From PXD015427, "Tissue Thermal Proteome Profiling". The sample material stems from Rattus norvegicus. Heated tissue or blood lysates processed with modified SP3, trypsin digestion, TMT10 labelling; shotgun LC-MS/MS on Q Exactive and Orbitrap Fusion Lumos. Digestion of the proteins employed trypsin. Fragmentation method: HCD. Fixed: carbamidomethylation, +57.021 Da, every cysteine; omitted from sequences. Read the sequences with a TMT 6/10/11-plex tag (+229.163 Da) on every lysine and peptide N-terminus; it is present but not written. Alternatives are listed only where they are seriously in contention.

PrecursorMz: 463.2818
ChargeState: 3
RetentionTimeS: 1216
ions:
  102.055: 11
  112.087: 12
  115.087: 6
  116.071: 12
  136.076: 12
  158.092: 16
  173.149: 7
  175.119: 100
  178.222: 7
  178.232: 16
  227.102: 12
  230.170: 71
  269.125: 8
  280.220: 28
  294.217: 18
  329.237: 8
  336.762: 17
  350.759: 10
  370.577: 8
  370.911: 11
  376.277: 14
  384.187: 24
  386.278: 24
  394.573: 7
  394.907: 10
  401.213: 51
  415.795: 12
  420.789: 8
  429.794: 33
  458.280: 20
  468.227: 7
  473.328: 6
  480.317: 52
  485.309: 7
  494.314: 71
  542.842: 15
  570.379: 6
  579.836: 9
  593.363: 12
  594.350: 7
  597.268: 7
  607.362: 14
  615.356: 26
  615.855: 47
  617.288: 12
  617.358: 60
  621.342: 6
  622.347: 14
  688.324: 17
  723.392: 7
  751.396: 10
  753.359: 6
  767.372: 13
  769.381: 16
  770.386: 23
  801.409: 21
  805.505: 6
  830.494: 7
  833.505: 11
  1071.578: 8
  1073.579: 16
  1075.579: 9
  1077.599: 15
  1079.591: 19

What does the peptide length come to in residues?
8 residues.

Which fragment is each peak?
E immonium at 102.055, R-NH3 immonium at 112.087, y1-NH3+ at 158.092, y1+ at 175.119, whole tag at 230.170, b1++ at 294.217, b2++ at 350.759, y3-NH3+ at 384.187, b3++ at 386.278, y3+ at 401.213, b4-H2O++ at 420.789, b4++ at 429.794, b5-H2O++ at 485.309, b5++ at 494.314, b6++ at 542.842, b7++ at 607.362, y5+ at 617.288, y6+ at 688.324, y7+ at 801.409

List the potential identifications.
KLASEPER
Reliability: confident, 99%

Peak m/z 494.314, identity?
The annotation at m/z 494.314 is b5++, which stands for the first 5 residues (KLASE), charge 2+.